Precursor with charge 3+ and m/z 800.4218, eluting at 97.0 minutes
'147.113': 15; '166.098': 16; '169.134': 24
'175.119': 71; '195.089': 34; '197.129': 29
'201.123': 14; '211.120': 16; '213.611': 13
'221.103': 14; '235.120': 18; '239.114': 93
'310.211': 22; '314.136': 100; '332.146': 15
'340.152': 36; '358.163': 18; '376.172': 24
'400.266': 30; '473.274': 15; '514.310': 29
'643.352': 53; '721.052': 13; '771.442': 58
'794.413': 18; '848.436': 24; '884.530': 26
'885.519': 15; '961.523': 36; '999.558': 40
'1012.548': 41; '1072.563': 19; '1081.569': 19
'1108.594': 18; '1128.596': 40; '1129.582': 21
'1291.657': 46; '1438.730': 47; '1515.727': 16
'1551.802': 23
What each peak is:
239.11	b2+
175.12	y1+
771.44	y6+
643.35	y5+
1438.73	y11+
1291.66	y10+
1012.55	y16++
999.56	y8+
1128.60	y9+
961.52	b8+
400.27	y3+
197.13	internal PV
514.31	y4+
884.53	y7+
169.13	internal PV-CO
376.17	b3+
848.44	b7+
1551.80	y12+
310.21	internal PVL
1072.56	y17-NH3++
794.41	p-H2O+++
358.16	b3-H2O+
1108.59	b9+
235.12	internal HP
211.12	a2+
1515.73	b12+
473.27	internal PVLY
221.10	b2-H2O+
721.05	y17+++
Sequence: HTHPVLYLFYEDIKENPKR (0.99)
Modified residues: none
Mass error: +0.1 ppm
Share of listed intensity explained: 76%
Bonds covered: 13 of 18
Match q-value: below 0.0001

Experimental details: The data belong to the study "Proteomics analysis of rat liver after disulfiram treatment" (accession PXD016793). The sample was obtained from Rattus norvegicus. The digest was prepared with trypsin. How were the spectra acquired? On Q Exactive, using HCD.